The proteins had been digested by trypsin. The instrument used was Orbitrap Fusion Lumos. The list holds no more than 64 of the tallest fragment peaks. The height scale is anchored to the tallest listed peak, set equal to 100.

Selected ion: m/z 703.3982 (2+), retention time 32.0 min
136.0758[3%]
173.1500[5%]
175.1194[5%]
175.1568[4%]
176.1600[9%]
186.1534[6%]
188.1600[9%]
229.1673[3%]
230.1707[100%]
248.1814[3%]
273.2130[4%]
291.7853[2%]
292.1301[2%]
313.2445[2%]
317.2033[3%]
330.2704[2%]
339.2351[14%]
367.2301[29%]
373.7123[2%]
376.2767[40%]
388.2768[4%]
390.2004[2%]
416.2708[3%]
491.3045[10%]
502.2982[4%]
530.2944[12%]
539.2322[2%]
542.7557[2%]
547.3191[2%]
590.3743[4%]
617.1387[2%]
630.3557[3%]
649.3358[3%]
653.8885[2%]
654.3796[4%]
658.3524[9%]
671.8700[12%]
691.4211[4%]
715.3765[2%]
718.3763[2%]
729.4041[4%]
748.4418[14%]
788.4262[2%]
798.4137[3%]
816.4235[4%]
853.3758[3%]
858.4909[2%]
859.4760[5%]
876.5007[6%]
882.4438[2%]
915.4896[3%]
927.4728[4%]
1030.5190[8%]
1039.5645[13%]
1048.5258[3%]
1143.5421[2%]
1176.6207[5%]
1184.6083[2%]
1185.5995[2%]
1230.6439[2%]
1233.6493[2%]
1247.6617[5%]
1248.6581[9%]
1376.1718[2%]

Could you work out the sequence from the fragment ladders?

The uncharged mass of the precursor at m/z 703.3982 (2+) is 1404.782 Da.

y series, C-terminal end first, starting from the mass of water plus a proton (19.018):
y1 376.2767: +357.2589 = K(+229.16)
y2 491.3045: +115.0278 = D
y3 590.3743: +99.0698 = V
y4 691.4211: +101.0468 = T
y5 748.4418: +57.0207 = G
y6 876.5007: +128.0589 = Q
y7 1039.5645: +163.0638 = Y
What remains between the final y ion and the whole peptide (MH+)? 366.22 = H with the terminal +229.16

Starting from a proton (1.007), the b series reads from the N-terminus:
b1 367.2301: +366.2228 = H with the terminal +229.16
b2 530.2944: +163.0643 = Y
b3 658.3524: +128.0580 = Q
b4 715.3765: +57.0241 = G
b5 816.4235: +101.0470 = T
b6 915.4896: +99.0661 = V
b7 1030.5190: +115.0294 = D
From the final b ion to the whole peptide (MH+ minus water): 357.26 = K(+229.16)

The peptide matched here is [TMT6plex]-HYQGTVDK[TMT6plex]; its mass is calculated as 1404.777 Da.

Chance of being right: 0.99
Matched peaks: 230.1707 [whole tag]; 376.2767 [y1]; 367.2301 [b1]; 748.4418 [y5]; 339.2351 [a1]; 1039.5645 [y7]; 530.2944 [b2]; 491.3045 [y2]; 658.3524 [b3]; 1030.5190 [b7]; 876.5007 [y6]; 859.4760 [y6-NH3]; 590.3743 [y3]; 816.4235 [b5]; 502.2982 [a2]; 691.4211 [y4]; 136.0758 [Y immonium]; 915.4896 [b6]; 630.3557 [a3]; 798.4137 [b5-H2O]; 858.4909 [y6-H2O]; 715.3765 [b4]; 292.1301 [internal YQ]; 788.4262 [a5]